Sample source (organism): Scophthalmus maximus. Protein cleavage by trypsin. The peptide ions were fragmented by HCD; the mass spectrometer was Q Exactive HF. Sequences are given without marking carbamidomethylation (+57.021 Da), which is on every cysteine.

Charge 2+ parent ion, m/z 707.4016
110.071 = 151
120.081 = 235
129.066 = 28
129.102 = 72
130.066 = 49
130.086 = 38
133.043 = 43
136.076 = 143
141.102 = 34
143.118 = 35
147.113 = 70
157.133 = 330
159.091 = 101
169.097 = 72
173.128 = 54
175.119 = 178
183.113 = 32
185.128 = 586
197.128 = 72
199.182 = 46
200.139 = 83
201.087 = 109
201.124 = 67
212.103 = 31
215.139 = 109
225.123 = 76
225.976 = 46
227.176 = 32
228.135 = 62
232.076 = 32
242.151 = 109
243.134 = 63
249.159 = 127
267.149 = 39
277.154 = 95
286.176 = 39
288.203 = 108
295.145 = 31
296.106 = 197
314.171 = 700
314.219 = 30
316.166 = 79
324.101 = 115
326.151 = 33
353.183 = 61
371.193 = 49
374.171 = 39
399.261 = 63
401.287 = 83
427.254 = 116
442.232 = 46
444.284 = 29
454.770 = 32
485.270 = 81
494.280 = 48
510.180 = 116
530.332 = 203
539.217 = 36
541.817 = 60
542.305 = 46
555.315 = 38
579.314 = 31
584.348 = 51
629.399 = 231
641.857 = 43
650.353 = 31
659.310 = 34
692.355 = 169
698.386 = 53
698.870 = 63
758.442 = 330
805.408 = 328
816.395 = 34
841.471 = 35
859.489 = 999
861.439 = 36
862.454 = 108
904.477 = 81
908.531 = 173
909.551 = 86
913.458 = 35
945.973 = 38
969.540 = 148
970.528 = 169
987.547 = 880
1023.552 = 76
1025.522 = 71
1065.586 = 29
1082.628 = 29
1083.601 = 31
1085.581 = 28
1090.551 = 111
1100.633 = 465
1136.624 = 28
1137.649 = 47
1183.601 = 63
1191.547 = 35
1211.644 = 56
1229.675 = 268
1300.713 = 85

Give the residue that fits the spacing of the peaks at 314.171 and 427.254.
Gap: 113.083 | Match: leucine or isoleucine (L/I) | Residue mass: 113.084

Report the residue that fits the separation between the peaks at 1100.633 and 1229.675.
The step is 129.042; glutamate (E) has residue mass 129.043 and matches it.

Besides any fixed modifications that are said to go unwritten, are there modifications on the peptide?
No.

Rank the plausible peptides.
LAELQTEVELLR (confidence 99%)

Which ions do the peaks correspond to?
157.133 -> a2; 175.119 -> y1; 185.128 -> b2; 199.182 -> internal LL-CO; 201.087 -> internal AE; 215.139 -> internal EL-CO; 225.123 -> internal EL-H2O; 227.176 -> internal LL; 242.151 -> internal LQ; 243.134 -> internal EL; 286.176 -> a3; 288.203 -> y2; 314.171 -> b3; 353.183 -> internal ELQ-H2O; 371.193 -> internal ELQ; 399.261 -> a4; 401.287 -> y3; 427.254 -> b4; 442.232 -> internal AELQ; 485.270 -> y8-H2O++; 494.280 -> y8++; 530.332 -> y4; 541.817 -> y9-H2O++; 542.305 -> y9-NH3++; 555.315 -> b5; 629.399 -> y5; 641.857 -> y11-H2O++; 758.442 -> y6; 841.471 -> y7-H2O; 859.489 -> y7; 969.540 -> y8-H2O; 970.528 -> y8-NH3; 987.547 -> y8; 1082.628 -> y9-H2O; 1083.601 -> y9-NH3; 1100.633 -> y9; 1229.675 -> y10; 1300.713 -> y11

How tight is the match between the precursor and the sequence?
Calculated m/z: 707.4010; error: +0.8 ppm.

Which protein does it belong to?
Putative acyl-CoA dehydrogenase 6 (SMAX5B_009598, A0A2U9CZ83), residues 330 to 341 (not unique: other genes encoding it, 1).

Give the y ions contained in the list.
y1, y2, y3, y4, y5, y6, y7, y8, y9, y10 and y11.

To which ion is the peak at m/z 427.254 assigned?
The identity of the m/z 427.254 peak is b4: the first 4 residues (LAEL), charge 1+.